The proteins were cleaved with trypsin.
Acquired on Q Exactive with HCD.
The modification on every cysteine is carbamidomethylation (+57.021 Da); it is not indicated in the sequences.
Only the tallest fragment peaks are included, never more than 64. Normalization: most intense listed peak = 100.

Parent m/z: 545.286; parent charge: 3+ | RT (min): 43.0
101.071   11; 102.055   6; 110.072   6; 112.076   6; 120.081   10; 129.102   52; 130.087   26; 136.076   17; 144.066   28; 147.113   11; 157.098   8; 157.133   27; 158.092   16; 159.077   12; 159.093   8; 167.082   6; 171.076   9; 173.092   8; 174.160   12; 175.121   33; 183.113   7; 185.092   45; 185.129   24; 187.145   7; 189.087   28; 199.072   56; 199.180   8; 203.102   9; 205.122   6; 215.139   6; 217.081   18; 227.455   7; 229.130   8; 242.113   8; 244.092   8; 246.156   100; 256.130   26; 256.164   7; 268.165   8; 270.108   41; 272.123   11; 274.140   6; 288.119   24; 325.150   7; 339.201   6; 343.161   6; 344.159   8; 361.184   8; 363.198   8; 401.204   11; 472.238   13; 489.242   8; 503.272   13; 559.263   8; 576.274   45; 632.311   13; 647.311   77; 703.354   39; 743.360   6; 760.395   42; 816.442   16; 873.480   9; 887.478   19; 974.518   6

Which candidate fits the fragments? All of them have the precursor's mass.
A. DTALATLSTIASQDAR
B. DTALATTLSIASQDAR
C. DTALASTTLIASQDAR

C, i.e. DTALASTTLIASQDAR. Ion matches (b and y): 11 for A, 11 for B and 13 for C.

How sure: 99%
Peaks accounted for:
mz,ion
101.071,immonium Q
157.133,int AL-CO
158.092,y1-NH3
159.077,int AS
173.092,int TA
175.121,y1
185.092,int TT-H2O
185.129,int AL
187.145,int TL-CO
189.087,a2
199.072,b2-H2O
203.102,int TT
215.139,int TL
217.081,b2
229.130,y2-NH3
244.092,int QD
246.156,y2
256.164,int ALA
270.108,b3-H2O
288.119,b3
344.159,y3-NH3
361.184,y3
401.204,b4
472.238,b5
489.242,y4
576.274,y5
647.311,y6
743.360,b8-H2O
760.395,y7
873.480,y8
974.518,y9